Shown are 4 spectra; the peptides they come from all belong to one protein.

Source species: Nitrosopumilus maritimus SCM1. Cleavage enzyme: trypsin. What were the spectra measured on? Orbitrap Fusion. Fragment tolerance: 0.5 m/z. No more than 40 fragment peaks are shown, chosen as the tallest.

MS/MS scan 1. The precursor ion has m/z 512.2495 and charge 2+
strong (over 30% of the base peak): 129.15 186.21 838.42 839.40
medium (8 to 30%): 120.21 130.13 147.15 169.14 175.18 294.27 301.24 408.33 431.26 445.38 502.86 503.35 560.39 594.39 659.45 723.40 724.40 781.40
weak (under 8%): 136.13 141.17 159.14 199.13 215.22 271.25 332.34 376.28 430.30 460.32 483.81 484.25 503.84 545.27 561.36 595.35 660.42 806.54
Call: GKDEWNFK 99%
Explained peaks:
| m/z | ion |
|---|---|
| 147.15 | y1 |
| 294.27 | y2 |
| 408.33 | y3 |
| 594.39 | y4 |
| 723.40 | y5 |
| 838.42 | y6 |
| 483.81 | y7^2 |
| 186.21 | b2 |
| 301.24 | b3 |
| 430.30 | b4 |
| 129.15 | y1-H2O |
| 169.14 | b2-NH3 |
| 503.35 | p-H2O^2 |
| 120.21 | Imm-F |
| 159.14 | Imm-W |
| 595.35 | y4 13C |
| 724.40 | y5 13C |
| 839.40 | y6 13C |

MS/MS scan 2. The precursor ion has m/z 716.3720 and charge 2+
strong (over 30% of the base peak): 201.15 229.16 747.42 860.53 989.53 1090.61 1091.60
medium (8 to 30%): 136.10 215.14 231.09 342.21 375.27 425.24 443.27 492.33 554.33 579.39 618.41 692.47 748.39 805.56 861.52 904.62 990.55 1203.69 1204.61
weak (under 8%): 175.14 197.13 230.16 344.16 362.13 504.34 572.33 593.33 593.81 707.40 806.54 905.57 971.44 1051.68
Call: DLLTELENESIR 99%
Explained peaks:
| m/z | ion |
|---|---|
| 175.14 | y1 |
| 375.27 | y3 |
| 504.34 | y4 |
| 618.41 | y5 |
| 747.42 | y6 |
| 860.53 | y7 |
| 989.53 | y8 |
| 1090.61 | y9 |
| 1203.69 | y10 |
| 229.16 | b2 |
| 342.21 | b3 |
| 443.27 | b4 |
| 572.33 | b5 |
| 971.44 | y8-H2O |
| 593.33 | y10-H2O^2 |
| 425.24 | b4-H2O |
| 554.33 | b5-H2O |
| 201.15 | a2 |
| 707.40 | p-H2O^2 |
| 748.39 | y6 13C |
| 861.52 | y7 13C |
| 990.55 | y8 13C |
| 1091.60 | y9 13C |
| 1204.61 | y10 13C |

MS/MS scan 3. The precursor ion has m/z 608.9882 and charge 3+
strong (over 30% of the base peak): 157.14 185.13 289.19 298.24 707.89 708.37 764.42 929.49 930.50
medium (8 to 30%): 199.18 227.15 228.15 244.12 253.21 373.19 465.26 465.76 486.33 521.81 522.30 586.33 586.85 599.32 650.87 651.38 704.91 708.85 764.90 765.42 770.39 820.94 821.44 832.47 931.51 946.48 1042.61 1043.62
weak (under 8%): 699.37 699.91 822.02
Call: ALLINEELPNGEKDNR 99%
Explained peaks:
| m/z | ion |
|---|---|
| 289.19 | y2 |
| 832.47 | y7 |
| 929.49 | y8 |
| 465.26 | y8^2 |
| 1042.61 | y9 |
| 521.81 | y9^2 |
| 586.33 | y10^2 |
| 650.87 | y11^2 |
| 707.89 | y12^2 |
| 764.42 | y13^2 |
| 820.94 | y14^2 |
| 185.13 | b2 |
| 298.24 | b3 |
| 157.14 | a2 or y1-H2O |
| 930.50 | y8 13C |
| 1043.62 | y9 13C |

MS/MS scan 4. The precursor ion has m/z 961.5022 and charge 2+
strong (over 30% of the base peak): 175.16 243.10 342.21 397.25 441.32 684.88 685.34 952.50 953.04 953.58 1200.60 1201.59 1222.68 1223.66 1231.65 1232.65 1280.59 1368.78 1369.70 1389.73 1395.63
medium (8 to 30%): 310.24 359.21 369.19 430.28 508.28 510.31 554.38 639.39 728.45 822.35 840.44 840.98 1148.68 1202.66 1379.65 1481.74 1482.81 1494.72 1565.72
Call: EIVVLHGASYVDELSYK 99%
Explained peaks:
| m/z | ion |
|---|---|
| 310.24 | y2 |
| 397.25 | y3 |
| 510.31 | y4 |
| 639.39 | y5 |
| 1231.65 | y11 |
| 1368.78 | y12 |
| 684.88 | y12^2 |
| 1481.74 | y13 |
| 840.44 | y15^2 |
| 243.10 | b2 |
| 342.21 | b3 |
| 441.32 | b4 |
| 554.38 | b5 |
| 952.50 | p-H2O^2 |
| 1232.65 | y11 13C |
| 1369.70 | y12 13C |
| 1482.81 | y13 13C |

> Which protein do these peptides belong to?
ferredoxin--NADP(+) reductase (Nmar_0253, A9A321).

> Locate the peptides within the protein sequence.
ALLINEELPNGEKDNR (107-122), EIVVLHGASYVDELSYK (151-167), DLLTELENESIR (168-179), GKDEWNFK (181-188).

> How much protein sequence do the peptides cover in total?
19%, that is 53 of 281 residues.